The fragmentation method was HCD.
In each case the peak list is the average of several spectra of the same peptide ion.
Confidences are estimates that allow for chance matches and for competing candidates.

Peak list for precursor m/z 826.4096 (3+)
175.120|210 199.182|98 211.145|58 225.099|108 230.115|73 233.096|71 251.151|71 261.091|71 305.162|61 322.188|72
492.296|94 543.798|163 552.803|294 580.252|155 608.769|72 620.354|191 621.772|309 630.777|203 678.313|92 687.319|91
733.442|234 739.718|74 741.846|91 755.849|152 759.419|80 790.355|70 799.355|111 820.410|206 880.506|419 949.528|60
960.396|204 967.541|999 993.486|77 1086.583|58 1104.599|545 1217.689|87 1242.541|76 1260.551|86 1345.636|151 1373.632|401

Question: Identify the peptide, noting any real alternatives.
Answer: MESGHRFDAQTLHSFIQAVFR, secure, 99%

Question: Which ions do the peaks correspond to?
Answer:
- 175.120: y1
- 322.188: y2
- 492.296: y4
- 620.354: y5
- 733.442: y6
- 880.506: y7
- 967.541: y8
- 1104.599: y9
- 552.803: y9²⁺
- 1217.689: y10
- 759.419: y13²⁺
- 739.718: y19³⁺
- 261.091: b2
- 960.396: b8
- 580.252: b10²⁺
- 1260.551: b11
- 630.777: b11²⁺
- 1373.632: b12
- 687.319: b12²⁺
- 755.849: b13²⁺
- 305.162: y2-NH3
- 949.528: y8-H2O
- 1086.583: y9-H2O
- 543.798: y9-H2O²⁺
- 1242.541: b11-H2O
- 621.772: b11-H2O²⁺
- 678.313: b12-H2O²⁺
- 790.355: b14-H2O²⁺
- 233.096: a2
- 1345.636: a12
- 820.410: precursor-H2O³⁺
- 225.099: internal HS
- 230.115: internal QT
- 251.151: internal LH